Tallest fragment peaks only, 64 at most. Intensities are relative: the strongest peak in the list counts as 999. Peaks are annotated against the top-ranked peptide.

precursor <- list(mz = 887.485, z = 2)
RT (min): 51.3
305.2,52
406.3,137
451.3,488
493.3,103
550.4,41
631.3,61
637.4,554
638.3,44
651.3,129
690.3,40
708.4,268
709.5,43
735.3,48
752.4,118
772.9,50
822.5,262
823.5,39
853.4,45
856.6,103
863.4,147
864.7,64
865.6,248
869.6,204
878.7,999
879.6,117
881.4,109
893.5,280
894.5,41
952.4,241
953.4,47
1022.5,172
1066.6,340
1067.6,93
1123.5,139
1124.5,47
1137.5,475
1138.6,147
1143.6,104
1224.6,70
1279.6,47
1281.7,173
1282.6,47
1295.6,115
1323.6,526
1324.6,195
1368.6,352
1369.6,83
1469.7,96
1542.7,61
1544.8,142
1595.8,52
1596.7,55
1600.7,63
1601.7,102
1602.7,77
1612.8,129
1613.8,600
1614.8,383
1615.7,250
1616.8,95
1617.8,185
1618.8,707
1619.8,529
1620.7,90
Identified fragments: y1 +K(+304.21) = 451.3 | y2 +W = 637.4 | y3 +A = 708.4 | y4 +N = 822.5 | y5 +A = 893.5 | y6 +E = 1022.5 | y7 +T = 1123.5 | y8 +T = 1224.6 | y9 +G = 1281.7 | y10 +S = 1368.6 | b1 +(+304.21)-T = 406.3 | b2 +S = 493.3 | b3 +G = 550.4 | b4 +T = 651.3 | b5 +T = 752.4 | b6 +E = 881.4 | b7 +A = 952.4 | b8 +N = 1066.6 | b9 +A = 1137.5 | b10 +W = 1323.6 | y3-18 = 690.3 | b5-17 = 735.3 | b6-18 = 863.4 | a6 = 853.4 | a10 = 1295.6 | precursor-18^2 = 878.7 | y2 iso1 = 638.3 | y3 iso1 = 709.5 | y4 iso1 = 823.5 | y5 iso1 = 894.5 | b7 iso1 = 953.4 | b8 iso1 = 1067.6 | y7 iso1 = 1124.5 | b9 iso1 = 1138.6 | y9 iso1 = 1282.6 | b10 iso1 = 1324.6 | y10 iso1 = 1369.6
Interpretation: (+304.21)-TSGTTEANAWK(+304.21) (confidence 0.99)
Modifications: a TMTpro tag on the N-terminus and a TMTpro tag on K11
Share of listed intensity explained: 61%
Cleavages seen: 10 of 10
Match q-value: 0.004
Protein's organism: Streptomyces avidinii
Specificity: one end was not made by the enzyme
Residues whose order the peaks leave open: none

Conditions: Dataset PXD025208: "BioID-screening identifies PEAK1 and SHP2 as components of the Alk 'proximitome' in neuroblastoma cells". Sample from Homo sapiens. Experimental condition: strain: neuroblastoma cell line expressing inducible ALK-BirA*; material: cells; extract: streptavidin pull-down of biotinylated proteins. Enzyme: trypsin. Run on Orbitrap Fusion Lumos, fragmented with CID. The fragment scans are low resolution (about ±0.5 m/z).